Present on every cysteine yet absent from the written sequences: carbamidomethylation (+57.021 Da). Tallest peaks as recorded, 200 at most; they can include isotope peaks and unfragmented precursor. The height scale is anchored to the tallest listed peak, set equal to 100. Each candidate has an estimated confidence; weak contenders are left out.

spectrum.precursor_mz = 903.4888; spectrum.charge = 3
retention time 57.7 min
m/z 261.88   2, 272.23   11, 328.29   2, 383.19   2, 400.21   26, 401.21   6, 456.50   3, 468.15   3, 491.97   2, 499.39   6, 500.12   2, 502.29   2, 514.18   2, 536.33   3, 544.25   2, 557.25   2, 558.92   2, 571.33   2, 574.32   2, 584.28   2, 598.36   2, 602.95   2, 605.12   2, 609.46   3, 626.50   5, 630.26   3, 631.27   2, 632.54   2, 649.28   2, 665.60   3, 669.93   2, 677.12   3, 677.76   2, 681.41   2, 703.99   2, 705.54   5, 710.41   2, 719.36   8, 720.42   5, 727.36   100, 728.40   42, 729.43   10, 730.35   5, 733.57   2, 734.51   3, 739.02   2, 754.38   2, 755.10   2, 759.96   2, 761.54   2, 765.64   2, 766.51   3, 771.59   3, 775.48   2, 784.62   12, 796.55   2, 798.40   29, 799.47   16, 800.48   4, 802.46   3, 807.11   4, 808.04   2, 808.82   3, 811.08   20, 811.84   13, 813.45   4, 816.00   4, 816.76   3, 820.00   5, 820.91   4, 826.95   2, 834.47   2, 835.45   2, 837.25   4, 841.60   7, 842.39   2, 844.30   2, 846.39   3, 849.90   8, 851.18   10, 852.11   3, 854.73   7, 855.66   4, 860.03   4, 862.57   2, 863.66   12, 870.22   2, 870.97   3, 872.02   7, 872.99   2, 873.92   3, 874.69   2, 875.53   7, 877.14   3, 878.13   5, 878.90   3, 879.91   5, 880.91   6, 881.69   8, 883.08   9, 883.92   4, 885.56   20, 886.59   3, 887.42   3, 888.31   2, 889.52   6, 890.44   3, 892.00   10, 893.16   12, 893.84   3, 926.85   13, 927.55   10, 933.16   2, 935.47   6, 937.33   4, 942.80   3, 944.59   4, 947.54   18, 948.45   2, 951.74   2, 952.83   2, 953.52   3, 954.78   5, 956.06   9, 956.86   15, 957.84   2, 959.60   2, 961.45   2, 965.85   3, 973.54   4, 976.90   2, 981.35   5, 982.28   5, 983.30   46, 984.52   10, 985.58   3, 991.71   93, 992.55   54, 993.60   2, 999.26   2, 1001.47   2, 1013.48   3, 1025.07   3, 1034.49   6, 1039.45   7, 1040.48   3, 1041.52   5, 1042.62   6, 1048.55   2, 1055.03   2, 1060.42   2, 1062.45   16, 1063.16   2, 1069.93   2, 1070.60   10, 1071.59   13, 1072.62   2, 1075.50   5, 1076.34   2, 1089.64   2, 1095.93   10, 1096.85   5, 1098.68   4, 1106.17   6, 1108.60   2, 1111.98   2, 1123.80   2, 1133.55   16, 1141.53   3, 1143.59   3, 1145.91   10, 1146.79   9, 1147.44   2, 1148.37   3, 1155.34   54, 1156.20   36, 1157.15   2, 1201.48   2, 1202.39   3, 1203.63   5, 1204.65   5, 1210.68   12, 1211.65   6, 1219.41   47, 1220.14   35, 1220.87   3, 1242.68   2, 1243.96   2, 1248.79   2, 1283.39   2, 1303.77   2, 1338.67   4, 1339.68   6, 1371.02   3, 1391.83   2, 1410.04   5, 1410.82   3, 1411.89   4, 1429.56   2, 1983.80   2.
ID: SQLALIGLREEGAAGTASGQAPMVQPR
How sure: 99%
Chemical formula: C114H194N36O38S | Calculated monoisotopic mass: 2707.4075 Da | Mass error: +13.7 ppm | Bond coverage: 13 of 26 | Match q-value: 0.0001 | Order not fixed by the main ion series: S1-L5, I6-G7, R9-E11, G12-A13, A14-T16, M23-Q25, P26-R27
Matched peaks: y2 272.23, y3 or b4 400.21, y5 630.26, y6 727.36, y6 13C 728.40, b16++ 784.62, y7 798.40, y7 13C 799.47, b17-H2O++ 811.08, b18++ 863.66, b19-H2O++ 883.08, b19++ 892.00, b20++ 956.06, y19++ 956.86, y9 983.30, b21++ 991.71, y20++ 1013.48, y10 1070.60, y22++ 1098.68, y11 1141.53, y23++ or b24++ 1155.34, b11 1210.68, b11 13C 1211.65, b25++ 1219.41, b13 1338.67

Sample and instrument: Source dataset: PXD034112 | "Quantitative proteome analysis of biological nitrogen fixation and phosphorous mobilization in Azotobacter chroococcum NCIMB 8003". The sample: organism: Azotobacter chroococcum; strain: NCIMB 8003; material: cells. Peptides were generated by digestion with trypsin. The spectra come from Orbitrap Fusion, and fragmentation was by CID. The fragment scans are low resolution (about ±0.5 m/z).